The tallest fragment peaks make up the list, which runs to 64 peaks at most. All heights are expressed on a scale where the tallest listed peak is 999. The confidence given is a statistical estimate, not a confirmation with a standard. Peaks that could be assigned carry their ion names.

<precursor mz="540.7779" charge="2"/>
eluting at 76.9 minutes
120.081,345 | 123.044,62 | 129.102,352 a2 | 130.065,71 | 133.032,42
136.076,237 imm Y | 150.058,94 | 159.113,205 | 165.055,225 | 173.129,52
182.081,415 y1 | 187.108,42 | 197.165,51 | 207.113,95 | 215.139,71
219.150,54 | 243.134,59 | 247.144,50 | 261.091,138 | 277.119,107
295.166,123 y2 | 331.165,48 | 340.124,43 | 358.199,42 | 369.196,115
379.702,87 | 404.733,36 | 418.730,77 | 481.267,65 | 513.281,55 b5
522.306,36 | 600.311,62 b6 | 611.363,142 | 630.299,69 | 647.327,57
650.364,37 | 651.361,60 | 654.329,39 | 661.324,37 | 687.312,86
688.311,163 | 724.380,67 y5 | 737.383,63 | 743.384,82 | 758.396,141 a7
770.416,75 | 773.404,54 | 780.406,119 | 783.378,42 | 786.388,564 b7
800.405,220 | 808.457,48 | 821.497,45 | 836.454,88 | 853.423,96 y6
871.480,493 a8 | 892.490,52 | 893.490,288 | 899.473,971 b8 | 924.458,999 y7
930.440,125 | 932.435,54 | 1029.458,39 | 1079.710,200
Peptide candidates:
* GVAERSWLY | 99%
Modified residues: none | Precursor mass error: +1.2 ppm | Backbone bonds with an ion: 7 of 8 | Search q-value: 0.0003 | Precursor neutral mass: 1079.541 Da | Order taken from the database: G1-V2

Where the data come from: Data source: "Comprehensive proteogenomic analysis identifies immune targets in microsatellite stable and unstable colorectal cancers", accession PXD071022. The biological material was derived from Homo sapiens. Frozen tumour tissue was homogenised and lysed in CHAPS. MHC I complexes were immunoprecipitated with W6/32, eluted with acid and peptides desalted on C18 stage tips. Runs used a nanoLC Aurora 25 cm C18 column with a 106 min gradient on an Orbitrap Ascend in DDA mode. The sample: material: primary tumor tissue (colon); clinical group: colorectal adenocarcinoma; extract: HLA class I peptides (W6/32 immunoprecipitation). Protease treatment was omitted before the peptides were measured. Instrument = Orbitrap Ascend.